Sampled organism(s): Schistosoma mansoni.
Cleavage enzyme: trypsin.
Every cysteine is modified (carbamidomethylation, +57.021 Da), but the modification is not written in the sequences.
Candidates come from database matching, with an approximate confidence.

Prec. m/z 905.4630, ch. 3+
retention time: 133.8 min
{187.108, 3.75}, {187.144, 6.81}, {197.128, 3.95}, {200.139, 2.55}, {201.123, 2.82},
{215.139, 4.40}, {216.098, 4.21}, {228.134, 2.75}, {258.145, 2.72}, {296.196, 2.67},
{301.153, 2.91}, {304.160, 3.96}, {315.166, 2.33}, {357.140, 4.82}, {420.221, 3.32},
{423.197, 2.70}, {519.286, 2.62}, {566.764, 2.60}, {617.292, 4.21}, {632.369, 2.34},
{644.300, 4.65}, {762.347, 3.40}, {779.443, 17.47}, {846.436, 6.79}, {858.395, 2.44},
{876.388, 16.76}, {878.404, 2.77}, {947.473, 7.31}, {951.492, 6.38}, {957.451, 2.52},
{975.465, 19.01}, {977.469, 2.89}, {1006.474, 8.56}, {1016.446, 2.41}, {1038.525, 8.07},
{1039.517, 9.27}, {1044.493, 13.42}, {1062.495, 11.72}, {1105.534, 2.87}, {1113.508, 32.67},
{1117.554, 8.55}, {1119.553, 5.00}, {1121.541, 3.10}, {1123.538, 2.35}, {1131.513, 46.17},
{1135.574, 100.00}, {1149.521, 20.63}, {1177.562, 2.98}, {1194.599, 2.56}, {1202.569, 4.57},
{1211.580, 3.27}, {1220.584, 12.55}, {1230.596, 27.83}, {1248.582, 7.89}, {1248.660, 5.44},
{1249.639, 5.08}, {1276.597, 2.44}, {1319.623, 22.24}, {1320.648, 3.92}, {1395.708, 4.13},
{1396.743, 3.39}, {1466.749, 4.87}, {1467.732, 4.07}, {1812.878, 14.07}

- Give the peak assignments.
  {"y4": 420.22, "y5": 519.29, "y6": 632.37, "y7": 779.44, "y9": 951.49, "y10": 1038.53, "y11": 1135.57, "y12": 1248.66, "y13": 1395.71, "y14": 1466.75, "b2": 215.14, "b7": 762.35, "b8": 876.39, "b9": 975.47, "b10": 1062.50, "b11": 1149.52, "b12": 1248.58, "b13": 1319.62, "y11-18": 1117.55, "b2-18": 197.13, "b8-18": 858.40, "b9-18": 957.45, "b10-18": 1044.49, "b11-18": 1131.51, "b11-17(2+)": 566.76, "b12-18": 1230.60, "a2": 187.14, "a9": 947.47, "int. VS": 187.11, "int. SVA": 258.15, "int. PSGD": 357.14, "int. PSGDFL": 617.29}

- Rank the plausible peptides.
  TLTGHDHNVSSVAFLPSGDFLVSASR
Certainty: highly likely, 90%

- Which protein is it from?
  Lissencephaly-1 homolog (Smp_129340, C4Q0P6), residues 201 to 226 (not unique: other genes encoding it, 1).

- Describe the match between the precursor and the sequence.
  By calculation the m/z is 905.4559, which means an error of +7.8 ppm.

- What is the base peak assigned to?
  That peak, m/z 1135.574, is y11: the last 11 residues (PSGDFLVSASR), charge 1+.